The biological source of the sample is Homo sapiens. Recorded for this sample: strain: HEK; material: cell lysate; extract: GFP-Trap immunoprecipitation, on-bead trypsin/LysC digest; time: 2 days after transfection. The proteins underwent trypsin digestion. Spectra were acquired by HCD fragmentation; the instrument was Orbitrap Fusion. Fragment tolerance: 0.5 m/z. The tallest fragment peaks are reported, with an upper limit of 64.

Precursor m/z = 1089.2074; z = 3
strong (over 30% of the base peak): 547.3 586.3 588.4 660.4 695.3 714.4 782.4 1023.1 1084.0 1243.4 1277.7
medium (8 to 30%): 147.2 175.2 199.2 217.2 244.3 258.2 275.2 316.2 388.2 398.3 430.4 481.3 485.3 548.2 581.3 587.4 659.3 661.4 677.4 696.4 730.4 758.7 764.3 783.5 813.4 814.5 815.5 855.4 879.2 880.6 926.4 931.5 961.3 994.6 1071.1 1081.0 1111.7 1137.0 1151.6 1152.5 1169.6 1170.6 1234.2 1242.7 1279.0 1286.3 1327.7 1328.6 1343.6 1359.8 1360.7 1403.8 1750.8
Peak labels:
147.2	y1 +K
547.3	y4 +PFR
660.4	y5 +I
931.5	y8 +GTI
1403.8	y12
1137.0	y20 2+
1242.7	y22 2+ +PN
1286.3	y23 2+ +S
481.3	b5
695.3	b7 +TL
782.4	b8 +S
677.4	b7-H2O
764.3	b8-H2O
1151.6	a12
548.2	y4 isotope
661.4	y5 isotope
696.4	b7 isotope
783.5	b8 isotope
Rank 1: PGPTQTLSPNGENNNDIIQDNN[+0.9840]GTIIPFRK
Reliability: 0.30
Measured neutral mass: 3264.600 Da